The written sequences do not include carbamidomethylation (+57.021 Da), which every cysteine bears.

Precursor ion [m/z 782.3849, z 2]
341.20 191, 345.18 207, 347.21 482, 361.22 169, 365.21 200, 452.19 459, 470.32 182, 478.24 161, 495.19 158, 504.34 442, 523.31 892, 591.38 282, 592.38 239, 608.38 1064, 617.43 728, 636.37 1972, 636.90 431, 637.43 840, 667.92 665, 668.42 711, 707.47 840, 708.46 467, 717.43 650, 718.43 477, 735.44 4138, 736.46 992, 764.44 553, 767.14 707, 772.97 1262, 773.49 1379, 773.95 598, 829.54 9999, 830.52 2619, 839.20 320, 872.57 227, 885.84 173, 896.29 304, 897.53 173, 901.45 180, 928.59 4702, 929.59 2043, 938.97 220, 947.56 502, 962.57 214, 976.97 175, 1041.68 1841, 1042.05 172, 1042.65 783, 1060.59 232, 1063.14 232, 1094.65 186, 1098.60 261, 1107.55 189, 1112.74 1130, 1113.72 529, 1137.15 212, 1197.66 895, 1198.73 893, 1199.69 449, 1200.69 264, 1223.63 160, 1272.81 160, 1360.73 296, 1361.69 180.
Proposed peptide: AGYCAIVPDIYHGK
Probability: 99%
Theoretical neutral mass: 1562.7551 Da
Share of listed intensity explained: 72%
Bond coverage: 9 of 13
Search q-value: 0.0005
Protein match: Carboxymethylenebutenolidase (BAE27_15515, Q0PL53)
Neutral mass: 1562.755 Da
Residues the ladder does not order: A1-Y3, P8-D9, G13-K14
Interpreted peaks: 504.34 = y4, 617.43 = y5, 829.54 = y7, 928.59 = y8, 1041.68 = y9, 1112.74 = y10, 636.90 = y11++, 452.19 = b4, 523.31 = b5, 636.37 = b6, 735.44 = b7, 947.56 = b9, 1060.59 = b10, 1223.63 = b11, 1360.73 = b12, 1094.65 = y10-H2O, 717.43 = b7-H2O, 608.38 = a6, 707.47 = a7, 773.49 = parent-H2O++, 736.46 = b7 M+1, 830.52 = y7 M+1, 929.59 = y8 M+1, 1113.72 = y10 M+1, 1361.69 = b12 M+1

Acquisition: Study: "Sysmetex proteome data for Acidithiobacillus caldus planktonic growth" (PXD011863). Sample source (organism): Acidithiobacillus caldus. The sample: material: planktonic cells. Proteins were subjected to digestion with trypsin. Acquisition instrument: LTQ Orbitrap Elite. Low-resolution MS/MS; allow 0.5 m/z on fragment masses.